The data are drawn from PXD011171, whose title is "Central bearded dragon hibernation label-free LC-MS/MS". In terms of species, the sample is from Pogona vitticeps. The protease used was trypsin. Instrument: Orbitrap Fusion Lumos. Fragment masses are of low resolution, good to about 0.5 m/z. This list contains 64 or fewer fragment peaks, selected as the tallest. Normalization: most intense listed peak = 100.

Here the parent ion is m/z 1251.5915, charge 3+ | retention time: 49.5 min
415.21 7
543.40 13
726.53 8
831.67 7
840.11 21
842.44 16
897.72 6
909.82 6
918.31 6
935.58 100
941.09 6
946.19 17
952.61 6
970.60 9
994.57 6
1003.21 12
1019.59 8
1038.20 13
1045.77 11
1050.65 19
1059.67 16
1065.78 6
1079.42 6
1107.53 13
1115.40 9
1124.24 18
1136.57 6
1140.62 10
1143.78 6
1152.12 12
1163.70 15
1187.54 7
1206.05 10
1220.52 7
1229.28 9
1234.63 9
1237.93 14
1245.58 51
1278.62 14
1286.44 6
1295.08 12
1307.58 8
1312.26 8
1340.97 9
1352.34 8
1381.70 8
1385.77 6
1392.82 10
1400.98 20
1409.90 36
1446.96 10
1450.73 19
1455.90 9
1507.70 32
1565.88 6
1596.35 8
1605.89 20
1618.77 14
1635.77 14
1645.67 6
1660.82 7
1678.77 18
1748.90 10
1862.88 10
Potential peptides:
  HGGYKPSDQHKTDLNPDNLQGGDDLDPNYVLSSR [0.99]
Precursor mass error: +1.7 ppm
Share of listed intensity explained: 67%
Bonds covered: 17 of 33
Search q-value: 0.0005
Protein: creatine kinase (CKB, A0A6J0V223)
Position in protein: 97-130
Taxon: Pogona vitticeps
Measured neutral mass: 3751.753 Da
Fragment ions: 415.21 b4, 543.40 b5 or y5-H2O, 726.53 b13 2+, 840.11 b15 2+, 842.44 b8, 935.58 y8, 946.19 b17 2+, 952.61 b9-H2O, 970.60 b9, 1003.21 b18 2+, 1038.20 y19 2+, 1050.65 y9, 1059.67 b19 2+, 1107.53 b10, 1163.70 y10, 1206.05 y33 3+, 1229.28 b23-H2O 2+, 1237.93 b23 2+, 1245.58 precursor-H2O 3+, 1278.62 y11, 1352.34 b25 2+, 1409.90 b26 2+, 1450.73 y13, 1507.70 y14, 1605.89 y29 2+, 1618.77 y15-NH3, 1635.77 y15, 1678.77 b15, 1748.90 y16, 1862.88 y17